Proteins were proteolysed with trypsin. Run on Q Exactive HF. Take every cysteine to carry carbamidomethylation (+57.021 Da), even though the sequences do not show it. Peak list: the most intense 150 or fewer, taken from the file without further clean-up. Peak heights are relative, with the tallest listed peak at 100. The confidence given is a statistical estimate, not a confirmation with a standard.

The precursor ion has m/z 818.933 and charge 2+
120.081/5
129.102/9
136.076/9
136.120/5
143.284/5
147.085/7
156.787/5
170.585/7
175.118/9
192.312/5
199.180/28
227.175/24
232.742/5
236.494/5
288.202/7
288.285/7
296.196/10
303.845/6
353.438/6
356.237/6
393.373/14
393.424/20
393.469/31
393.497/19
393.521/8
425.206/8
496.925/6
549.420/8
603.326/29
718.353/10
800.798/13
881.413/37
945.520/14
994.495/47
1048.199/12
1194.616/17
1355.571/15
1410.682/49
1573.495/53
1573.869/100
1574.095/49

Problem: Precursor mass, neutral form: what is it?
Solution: 1635.851 Da, which is the difference m/z − 1.00728 multiplied by 2.

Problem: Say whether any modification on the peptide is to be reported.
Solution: No, none.

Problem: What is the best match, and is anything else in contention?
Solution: LLSESLLYDWEIR
Confidence: 99%
Other candidates: none found

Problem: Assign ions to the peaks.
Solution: 1410.682 y11, 994.495 y7, 881.413 y6, 603.326 y4, 199.180 a2, 227.175 b2, 1194.616 y9, 296.196 b3-H2O, 718.353 y5, 136.076 immonium Y, 175.118 y1, 288.202 y2

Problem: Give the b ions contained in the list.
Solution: b2.

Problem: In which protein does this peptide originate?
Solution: Basement membrane-specific heparan sulfate proteoglycan core protein (A0A5K4F322), residues 3948 to 3960.